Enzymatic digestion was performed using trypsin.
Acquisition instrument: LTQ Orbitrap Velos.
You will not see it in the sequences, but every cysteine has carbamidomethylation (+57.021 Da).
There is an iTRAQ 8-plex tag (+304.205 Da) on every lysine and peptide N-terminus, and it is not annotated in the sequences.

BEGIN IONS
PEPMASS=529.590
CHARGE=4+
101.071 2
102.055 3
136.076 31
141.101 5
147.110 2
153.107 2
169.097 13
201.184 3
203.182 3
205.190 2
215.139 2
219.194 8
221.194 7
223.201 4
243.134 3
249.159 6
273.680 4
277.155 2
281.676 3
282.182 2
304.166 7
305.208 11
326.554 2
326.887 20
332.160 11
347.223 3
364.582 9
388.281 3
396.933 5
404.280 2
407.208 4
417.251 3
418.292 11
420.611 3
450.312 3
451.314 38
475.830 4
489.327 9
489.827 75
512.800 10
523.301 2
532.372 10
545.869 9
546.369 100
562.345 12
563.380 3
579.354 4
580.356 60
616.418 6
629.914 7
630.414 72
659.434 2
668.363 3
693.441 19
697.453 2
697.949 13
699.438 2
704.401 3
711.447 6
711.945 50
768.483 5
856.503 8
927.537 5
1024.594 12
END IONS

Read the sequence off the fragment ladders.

With m/z 529.590 and charge 4+, the precursor has a neutral mass of 2114.331 Da.

Reading from the C-terminal end, the y series starts at water plus a proton (19.018):
y1 451.314: +432.296 = K(+304.21)
y2 580.356: +129.042 = E
y3 693.441: +113.085 = L/I
y4 856.503: +163.062 = Y
y5 927.537: +71.034 = A
y6 1024.594: +97.057 = P
Delta mass, final y ion to intact peptide (MH+): 1090.74 = an unassigned stretch

What the steps support is [1090.74]PAYLEK; they leave the rest open. Any L could be I.

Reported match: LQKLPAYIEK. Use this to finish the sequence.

The gap of 1090.74 is (itraq8)-LQK(itraq8)L, calculated 1090.732.
Whole peptide: calculated 2114.323 Da, measured 2114.331.

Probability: 0.99
Ions assigned: 101.071: imm. Q, 102.055: imm. E, 136.076: imm. Y, 141.101: internal PA-CO, 169.097: internal PA, 215.139: internal IE-CO, 243.134: internal IE, 249.159: internal YI-CO, 277.155: internal YI, 281.676: y2-H2O++, 305.208: whole tag, 332.160: internal PAY, 347.223: y3++, 418.292: b1, 451.314: y1, 489.827: b3++, 512.800: y6++, 546.369: b4++, 562.345: y2-H2O, 580.356: y2, 630.414: b6++, 693.441: y3, 711.945: b7++, 768.483: b8++, 856.503: y4, 927.537: y5, 1024.594: y6